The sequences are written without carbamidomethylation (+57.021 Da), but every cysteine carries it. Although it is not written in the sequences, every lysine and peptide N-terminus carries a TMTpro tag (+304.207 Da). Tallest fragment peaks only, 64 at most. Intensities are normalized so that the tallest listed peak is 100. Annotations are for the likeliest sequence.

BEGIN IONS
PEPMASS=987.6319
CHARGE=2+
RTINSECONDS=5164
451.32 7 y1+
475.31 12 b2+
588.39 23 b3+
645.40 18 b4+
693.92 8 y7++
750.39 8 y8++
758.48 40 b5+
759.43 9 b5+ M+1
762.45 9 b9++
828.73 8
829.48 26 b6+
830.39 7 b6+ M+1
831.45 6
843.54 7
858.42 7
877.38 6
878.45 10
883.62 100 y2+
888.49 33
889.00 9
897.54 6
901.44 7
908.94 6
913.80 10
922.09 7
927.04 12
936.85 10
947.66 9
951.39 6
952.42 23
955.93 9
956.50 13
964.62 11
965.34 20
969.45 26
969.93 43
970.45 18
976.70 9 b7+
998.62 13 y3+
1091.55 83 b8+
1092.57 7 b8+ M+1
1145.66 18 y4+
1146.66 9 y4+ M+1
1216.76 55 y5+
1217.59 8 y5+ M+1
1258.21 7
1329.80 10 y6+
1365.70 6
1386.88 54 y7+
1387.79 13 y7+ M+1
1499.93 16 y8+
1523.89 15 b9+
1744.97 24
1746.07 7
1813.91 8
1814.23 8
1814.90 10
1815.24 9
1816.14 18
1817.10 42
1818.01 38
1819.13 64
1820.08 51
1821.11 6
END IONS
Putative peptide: GLLGIAFDKK
Match confidence: 99%
Chemical formula: C74[13C]21H159N15[15N]6O22
Calculated monoisotopic mass: 1973.2495 Da
Mass error: -0.1 ppm
Backbone bonds with an ion: 8 of 9
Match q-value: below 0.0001
Stretches of unproven order: G1-L2

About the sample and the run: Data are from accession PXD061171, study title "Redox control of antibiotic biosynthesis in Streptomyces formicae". This sample is of Streptomyces formicae origin. Experimental condition: material: whole-cell biomass; medium: SFM agar; time: 5 days growth. The proteins underwent trypsin digestion. Run on Orbitrap Eclipse, fragmented with CID. Low-resolution MS/MS; allow 0.5 m/z on fragment masses.